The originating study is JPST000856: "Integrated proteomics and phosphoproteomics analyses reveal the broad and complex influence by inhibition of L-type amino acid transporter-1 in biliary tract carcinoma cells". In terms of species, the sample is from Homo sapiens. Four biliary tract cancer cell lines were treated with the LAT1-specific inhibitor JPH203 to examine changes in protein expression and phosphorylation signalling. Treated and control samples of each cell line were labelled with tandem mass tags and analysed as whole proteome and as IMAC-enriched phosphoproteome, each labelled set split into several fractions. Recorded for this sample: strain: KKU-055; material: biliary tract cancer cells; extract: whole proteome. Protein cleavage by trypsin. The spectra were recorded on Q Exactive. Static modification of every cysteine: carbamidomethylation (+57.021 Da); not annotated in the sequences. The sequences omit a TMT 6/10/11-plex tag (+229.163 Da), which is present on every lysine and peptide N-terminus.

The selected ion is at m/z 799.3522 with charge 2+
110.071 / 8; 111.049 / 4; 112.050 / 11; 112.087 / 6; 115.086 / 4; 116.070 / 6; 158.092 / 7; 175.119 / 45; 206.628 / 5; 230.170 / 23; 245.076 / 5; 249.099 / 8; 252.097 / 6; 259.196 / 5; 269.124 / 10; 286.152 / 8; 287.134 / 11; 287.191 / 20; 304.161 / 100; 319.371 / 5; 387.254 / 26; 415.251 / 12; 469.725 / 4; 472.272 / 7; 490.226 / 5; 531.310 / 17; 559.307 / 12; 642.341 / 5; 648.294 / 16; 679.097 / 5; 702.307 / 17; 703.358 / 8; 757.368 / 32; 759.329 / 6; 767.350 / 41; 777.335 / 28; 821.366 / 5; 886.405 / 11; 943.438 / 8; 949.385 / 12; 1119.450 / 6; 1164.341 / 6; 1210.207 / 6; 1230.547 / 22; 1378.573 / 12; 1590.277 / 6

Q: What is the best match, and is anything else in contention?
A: GQGSM[+15.9949]DEGTADER (0.99)

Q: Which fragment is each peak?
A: 175.119 [y1], 304.161 [y2], 490.226 [y4], 648.294 [y6], 777.335 [y7], 287.191 [b1], 415.251 [b2], 472.272 [b3], 559.307 [b4], 821.366 [b6], 158.092 [y1-NH3], 286.152 [y2-H2O], 287.134 [y2-NH3], 759.329 [y7-H2O], 1119.450 [y11-CH4SO], 642.341 [b5-CH4SO], 757.368 [b6-CH4SO], 886.405 [b7-CH4SO], 943.438 [b8-CH4SO], 1230.547 [b11-CH4SO], 259.196 [a1], 387.254 [a2], 531.310 [a4], 767.350 [precursor-CH4SO++], 245.076 [DE internal], 112.087 [imm. R-NH3], 230.170 [whole tag]

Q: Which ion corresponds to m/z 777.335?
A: m/z 777.335 corresponds to y7, i.e. the last 7 residues (EGTADER), charge 1+.

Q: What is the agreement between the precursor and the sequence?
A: The calculated m/z comes out at 799.3517, for an error of +0.6 ppm.

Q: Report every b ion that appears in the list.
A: b1, b2, b3, b4 and b6.